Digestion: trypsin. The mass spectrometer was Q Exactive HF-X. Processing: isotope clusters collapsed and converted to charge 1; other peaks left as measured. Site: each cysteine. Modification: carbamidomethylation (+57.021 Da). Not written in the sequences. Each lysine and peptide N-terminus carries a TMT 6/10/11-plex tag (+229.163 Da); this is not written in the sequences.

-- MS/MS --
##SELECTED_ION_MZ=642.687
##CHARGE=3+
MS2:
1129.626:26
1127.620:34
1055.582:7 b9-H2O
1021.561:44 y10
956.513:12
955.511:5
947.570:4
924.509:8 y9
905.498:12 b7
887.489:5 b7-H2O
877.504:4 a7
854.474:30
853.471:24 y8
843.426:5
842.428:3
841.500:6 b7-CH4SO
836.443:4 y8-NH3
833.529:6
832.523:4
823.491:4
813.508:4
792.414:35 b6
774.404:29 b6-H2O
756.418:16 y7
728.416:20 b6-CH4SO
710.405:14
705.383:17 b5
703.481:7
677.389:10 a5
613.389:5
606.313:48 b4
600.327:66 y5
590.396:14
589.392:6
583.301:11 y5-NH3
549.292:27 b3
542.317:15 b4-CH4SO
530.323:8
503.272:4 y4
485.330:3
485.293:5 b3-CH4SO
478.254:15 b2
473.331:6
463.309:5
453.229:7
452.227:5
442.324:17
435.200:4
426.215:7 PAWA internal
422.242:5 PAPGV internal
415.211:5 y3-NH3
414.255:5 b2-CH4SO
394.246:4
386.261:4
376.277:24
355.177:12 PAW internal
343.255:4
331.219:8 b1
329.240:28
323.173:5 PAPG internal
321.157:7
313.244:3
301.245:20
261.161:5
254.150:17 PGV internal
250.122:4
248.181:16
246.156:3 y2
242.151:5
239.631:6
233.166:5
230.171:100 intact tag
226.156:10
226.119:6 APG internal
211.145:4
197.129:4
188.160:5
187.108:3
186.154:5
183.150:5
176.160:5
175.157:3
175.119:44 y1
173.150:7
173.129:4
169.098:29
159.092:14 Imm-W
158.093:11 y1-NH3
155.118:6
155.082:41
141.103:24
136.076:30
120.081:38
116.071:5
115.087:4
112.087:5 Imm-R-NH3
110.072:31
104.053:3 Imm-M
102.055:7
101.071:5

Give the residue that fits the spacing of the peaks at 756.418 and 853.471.
The gap is 97.053, which matches proline (P), residue mass 97.053.

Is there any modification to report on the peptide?
Yes. Mods: oxidation on M2.

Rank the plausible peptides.
TM[+15.9949]AGVSLPAPGVPAWAR
Certainty: 0.99